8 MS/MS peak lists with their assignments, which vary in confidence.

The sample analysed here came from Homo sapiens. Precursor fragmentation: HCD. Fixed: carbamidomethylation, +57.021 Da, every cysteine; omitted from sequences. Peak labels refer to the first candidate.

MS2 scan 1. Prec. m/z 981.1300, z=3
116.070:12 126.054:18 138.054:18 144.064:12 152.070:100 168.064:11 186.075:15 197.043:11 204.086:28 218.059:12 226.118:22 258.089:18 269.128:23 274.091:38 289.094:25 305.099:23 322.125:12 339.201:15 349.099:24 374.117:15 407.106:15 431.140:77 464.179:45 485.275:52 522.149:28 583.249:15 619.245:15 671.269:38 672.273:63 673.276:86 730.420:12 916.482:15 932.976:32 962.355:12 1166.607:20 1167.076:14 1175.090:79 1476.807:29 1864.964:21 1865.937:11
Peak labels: y22^2 (1175.09), y17^2 (932.98), b4 (522.15), internal CGA (289.09), internal MCG (349.10), b2 (305.10), internal GAP (226.12), y8 (916.48), y6 (730.42)
Leading candidate: (ac)-MMCGAPSATQPATAETQHIADQVRSQL
Conf.: probable, 90%
Monoisotopic mass: 2940.3528 Da; Taxon: Homo sapiens; Residues the ladder does not order: M1-M2, C3-G4, P6-Q10, P11-I19, A20-D21, Q22-L27

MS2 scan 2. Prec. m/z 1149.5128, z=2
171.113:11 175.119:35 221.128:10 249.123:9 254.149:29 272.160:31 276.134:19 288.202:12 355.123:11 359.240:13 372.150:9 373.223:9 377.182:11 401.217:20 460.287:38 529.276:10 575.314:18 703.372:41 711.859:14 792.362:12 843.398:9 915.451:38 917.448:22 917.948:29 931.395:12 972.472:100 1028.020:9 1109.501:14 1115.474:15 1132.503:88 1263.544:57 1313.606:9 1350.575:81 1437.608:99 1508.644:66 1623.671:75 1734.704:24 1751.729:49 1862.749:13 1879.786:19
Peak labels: y9 (972.47), y13 (1437.61), y10 (1132.50), y12 (1350.58), y15 (1623.67), y14 (1508.64), y11 (1263.54), y16 (1751.73), y6 (703.37), y4 (460.29), y8 (915.45), y1 (175.12), b3 (272.16), b3-18 (254.15), y16-17 (1734.70), b4-18 (401.22), internal FQ (276.13), y17 (1879.79), y5 (575.31), y10-17 (1115.47), y3 (359.24), y17-17 (1862.75), y2 (288.20), y17-18^2 (931.40), internal TFQ (377.18), b2 (171.11), internal TF-28 (221.13), b5-18 (529.28), internal TF (249.12), internal QQN(deam) (372.15), b8-18 (843.40)
Leading candidate: GLTFQQN(deam)ASSMCGPDQDTAIR
Conf.: secure, 99%
Monoisotopic mass: 2297.0052 Da; Residues the ladder does not order: G1-L2, P14-D15

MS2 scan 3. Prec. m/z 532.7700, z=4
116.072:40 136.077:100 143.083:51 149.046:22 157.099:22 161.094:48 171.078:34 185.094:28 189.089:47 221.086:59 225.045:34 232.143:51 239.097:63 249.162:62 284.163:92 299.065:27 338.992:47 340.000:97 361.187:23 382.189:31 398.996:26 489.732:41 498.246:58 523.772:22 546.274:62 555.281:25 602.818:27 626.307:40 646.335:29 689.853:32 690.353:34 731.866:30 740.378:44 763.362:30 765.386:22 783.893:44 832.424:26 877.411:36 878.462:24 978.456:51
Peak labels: immonium Y (136.08), b3-18 (284.16), y9^2 (546.27), y4 (498.25), y2 (232.14), y8 (978.46), a2 (161.09), b2 (189.09), y13^2 (740.38), y14^2 (783.89), y8^2 (489.73), y5 (626.31), y7 (877.41), b2-18 (171.08), y12^2 isotope (690.35), y12^2 (689.85), y6^2 (382.19), y6 (763.36), y13-17^2 (731.87), y11^2 (646.34), internal PS (185.09), y10^2 (602.82), y15^2 (832.42), y15^3 (555.28), y3 (361.19), internal PS-28 (157.10)
Leading candidate: STLYPSTSSLLTNHQHEGR
Conf.: secure, 99%
Monoisotopic mass: 2127.0345 Da; Taxon: Homo sapiens; Residues the ladder does not order: S1-T2, L3-Y4, G18-R19

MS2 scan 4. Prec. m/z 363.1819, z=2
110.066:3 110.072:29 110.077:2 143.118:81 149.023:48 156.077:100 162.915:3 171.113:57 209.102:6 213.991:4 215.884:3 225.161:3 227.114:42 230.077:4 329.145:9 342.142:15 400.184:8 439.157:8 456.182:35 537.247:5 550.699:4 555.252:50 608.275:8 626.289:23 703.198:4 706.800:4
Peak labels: y1 (156.08), a2 (143.12), b2 (171.11), y5 (555.25), y2 (227.11), y4 (456.18), immonium H (110.07), y6 (626.29), y3 (342.14), internal VND (329.15), y6-18 (608.28), internal AVND (400.18), y4-17 (439.16), y2-18 (209.10), y5-18 (537.25), internal ND (230.08)
Leading candidate: VAVNDAH
Conf.: secure, 99%
Monoisotopic mass: 724.3504 Da; Taxon: Homo sapiens; Residues the ladder does not order: none

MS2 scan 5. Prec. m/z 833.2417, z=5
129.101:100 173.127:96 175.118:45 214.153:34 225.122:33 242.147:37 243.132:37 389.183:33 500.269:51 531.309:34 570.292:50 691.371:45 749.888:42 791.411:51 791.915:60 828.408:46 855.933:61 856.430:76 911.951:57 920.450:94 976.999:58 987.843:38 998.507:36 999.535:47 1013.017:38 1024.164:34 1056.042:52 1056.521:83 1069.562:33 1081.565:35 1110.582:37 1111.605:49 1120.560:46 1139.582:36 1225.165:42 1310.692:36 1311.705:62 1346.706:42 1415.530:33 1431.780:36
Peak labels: y16^2 (920.45), y15^2 isotope (856.43), y15^2 (855.93), y14^2 isotope (791.92), y17^2 (977.00), y14^2 (791.41), b4 (500.27), y12^2 (691.37), y1 (175.12), b2 (243.13), y9 (1110.58), y11 (1310.69), b2-18 (225.12)
Leading candidate: ELEKIKKQVEQEKSELQAALEEAEASLEHEEGKILR
Conf.: probable, 90%
Monoisotopic mass: 4161.1805 Da; Taxon: Homo sapiens; Residues the ladder does not order: E1-L2, E3-K4, I5-A19, A23-E24, S26-L27, E28-L35

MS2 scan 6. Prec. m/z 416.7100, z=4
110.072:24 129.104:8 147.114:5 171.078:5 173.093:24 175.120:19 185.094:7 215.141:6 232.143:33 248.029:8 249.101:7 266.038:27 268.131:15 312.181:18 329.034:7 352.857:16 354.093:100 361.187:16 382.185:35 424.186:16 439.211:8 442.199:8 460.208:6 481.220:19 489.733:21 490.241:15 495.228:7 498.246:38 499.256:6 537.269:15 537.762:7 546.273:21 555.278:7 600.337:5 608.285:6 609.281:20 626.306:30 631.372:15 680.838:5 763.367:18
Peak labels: y4 (498.25), y6^2 (382.19), y2 (232.14), y5 (626.31), immonium H (110.07), y8^2 (489.73), y9^2 (546.27), y5-17 (609.28), y1 (175.12), y4-17 (481.22), y6 (763.37), y3 (361.19), y9-18^2 (537.27), b3-18 (268.13), y7^2 (439.21), b5-18 (442.20), b6-18 (555.28), b2 (185.09), y9-17^2 (537.76), internal LT (215.14), b5 (460.21)
Leading candidate: PSTSSLLTNHQHEGR
Conf.: probable, 90%
Monoisotopic mass: 1662.8074 Da; Taxon: Homo sapiens; Residues the ladder does not order: P1-S2, T3-S5

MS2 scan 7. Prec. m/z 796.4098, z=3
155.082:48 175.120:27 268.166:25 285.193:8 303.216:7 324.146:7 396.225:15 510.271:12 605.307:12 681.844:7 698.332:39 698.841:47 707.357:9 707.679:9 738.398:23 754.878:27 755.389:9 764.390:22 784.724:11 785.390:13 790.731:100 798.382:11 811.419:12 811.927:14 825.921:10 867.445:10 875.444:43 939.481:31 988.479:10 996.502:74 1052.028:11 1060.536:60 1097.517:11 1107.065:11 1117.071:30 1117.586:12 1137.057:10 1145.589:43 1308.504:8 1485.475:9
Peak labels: precursor-17^3 (790.73), y17^2 (996.50), y18^2 (1060.54), b2 (155.08), y15^2 (875.44), y20^2 (1145.59), y12^2 (698.33), y16^2 (939.48), y19^2 (1117.07), y1 (175.12), y13^2 (754.88), b3 (268.17), y6 (738.40), b4 (396.23), y14^2 isotope (811.93), y14^2 (811.42), b5 (510.27), y10^2 (605.31), y18-17^2 (1052.03), b20^2 (1107.07), y7 (867.45), y20-17^2 (1137.06), y18^3 (707.36)
Leading candidate: PGLQNQQLLGERGEEHSPLER
Conf.: secure, 99%
Monoisotopic mass: 2386.1989 Da; Taxon: Homo sapiens; Residues the ladder does not order: G10-E11, R12-E14, H16-E20

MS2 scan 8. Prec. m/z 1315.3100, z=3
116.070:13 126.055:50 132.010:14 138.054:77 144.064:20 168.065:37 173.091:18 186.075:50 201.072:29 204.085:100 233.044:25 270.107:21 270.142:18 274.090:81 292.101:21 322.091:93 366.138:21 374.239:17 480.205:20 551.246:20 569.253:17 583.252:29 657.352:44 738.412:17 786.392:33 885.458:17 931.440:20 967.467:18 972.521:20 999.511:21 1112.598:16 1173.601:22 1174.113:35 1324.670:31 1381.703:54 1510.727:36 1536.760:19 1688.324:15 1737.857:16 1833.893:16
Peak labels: y14 (1381.70), y7 (657.35), y15 (1510.73), y8 (786.39), y13 (1324.67), internal GPD (270.11), y10 (999.51), b6-18 (551.25), y30-18^2 (1536.76), a2 (173.09), b10 (967.47), b6 (569.25), y4 (374.24), y9 (885.46), y11 (1112.60), b18 (1833.89), y34^2 (1737.86), y33^2 (1688.32)
Leading candidate: AEGPDVAVDLPKGDINIEGPSMN(deam)IEGPDLNVEGPEGGLK
Conf.: uncertain, 55%
Alternatives: AEGPDVAVDLPKGDIN(deam)IEGPSMNIEGPDLNVEGPEGGLK (outside chance, 35%)
Too few site-determining ions to place the modification firmly.
Taxon: Homo sapiens